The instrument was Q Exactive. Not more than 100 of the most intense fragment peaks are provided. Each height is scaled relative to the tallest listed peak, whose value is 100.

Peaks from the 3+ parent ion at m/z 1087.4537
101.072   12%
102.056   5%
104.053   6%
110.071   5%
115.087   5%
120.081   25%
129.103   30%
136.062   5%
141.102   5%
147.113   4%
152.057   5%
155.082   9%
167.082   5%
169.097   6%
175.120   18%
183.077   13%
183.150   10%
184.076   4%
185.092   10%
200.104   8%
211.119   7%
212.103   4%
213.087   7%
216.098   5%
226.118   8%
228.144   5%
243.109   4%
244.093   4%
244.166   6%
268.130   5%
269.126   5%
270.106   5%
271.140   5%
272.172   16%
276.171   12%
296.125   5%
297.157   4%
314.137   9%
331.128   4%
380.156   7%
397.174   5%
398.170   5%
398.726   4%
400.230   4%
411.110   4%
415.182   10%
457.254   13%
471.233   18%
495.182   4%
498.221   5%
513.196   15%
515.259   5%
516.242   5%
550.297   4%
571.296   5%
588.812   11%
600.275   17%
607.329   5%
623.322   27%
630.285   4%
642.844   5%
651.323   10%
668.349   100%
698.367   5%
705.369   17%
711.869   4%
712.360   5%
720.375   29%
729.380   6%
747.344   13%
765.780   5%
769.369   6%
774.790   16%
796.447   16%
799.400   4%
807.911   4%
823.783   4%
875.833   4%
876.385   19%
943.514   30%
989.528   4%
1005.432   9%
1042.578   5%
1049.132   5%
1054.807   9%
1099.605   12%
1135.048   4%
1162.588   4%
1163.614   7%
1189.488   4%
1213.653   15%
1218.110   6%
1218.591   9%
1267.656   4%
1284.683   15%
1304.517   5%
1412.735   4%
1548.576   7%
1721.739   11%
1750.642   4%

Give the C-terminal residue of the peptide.
Arginine, R.

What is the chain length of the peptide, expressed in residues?
Residues: 28.

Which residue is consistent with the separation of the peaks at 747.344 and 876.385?
With a residue mass of 129.043, glutamate (E) matches the gap of 129.041.

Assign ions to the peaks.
[(101.072, "imm. Q"), (102.056, "imm. E"), (104.053, "imm. M"), (120.081, "imm. F"), (155.082, "internal GP"), (175.120, "y1+"), (200.104, "internal AQ"), (211.119, "b2-NH3+"), (212.103, "internal PN"), (216.098, "internal QD-CO"), (226.118, "internal PQ"), (228.144, "b2+"), (243.109, "internal ANG"), (244.093, "internal QD"), (269.126, "internal PNG"), (271.140, "internal AQA"), (276.171, "internal FK"), (398.726, "y7++"), (400.230, "y3+"), (457.254, "y4+"), (471.233, "b4+"), (550.297, "y10++"), (571.296, "y5+"), (600.275, "b5+"), (607.329, "y11++"), (642.844, "y12++"), (651.323, "y6-NH3+"), (668.349, "y6+"), (698.367, "y13-NH3++"), (747.344, "b6+"), (774.790, "b13-H3PO4++"), (796.447, "y7+"), (799.400, "y15-NH3++"), (807.911, "y15++"), (823.783, "b13++"), (875.833, "b15-H3PO4++"), (876.385, "b7+"), (943.514, "y8+"), (1005.432, "b8+"), (1042.578, "y9+"), (1054.807, "p-H3PO4+++"), (1099.605, "y10+"), (1189.488, "b10-H3PO4+"), (1213.653, "y11+"), (1267.656, "y12-NH3+"), (1284.683, "y12+"), (1304.517, "b11-H3PO4+"), (1412.735, "y13+"), (1548.576, "b13-H3PO4+"), (1750.642, "b15-H3PO4+")]

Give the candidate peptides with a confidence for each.
ARQDEFEES[+79.9663]DDEDMAQANGVFKPNGPQR
Estimated confidence: 99%

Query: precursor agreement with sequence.
The error is -3.7 ppm relative to the theoretical m/z of 1087.4577.

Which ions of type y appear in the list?
y1, y3, y4, y5, y6, y7, y8, y9, y10, y11, y12, y13 and y15.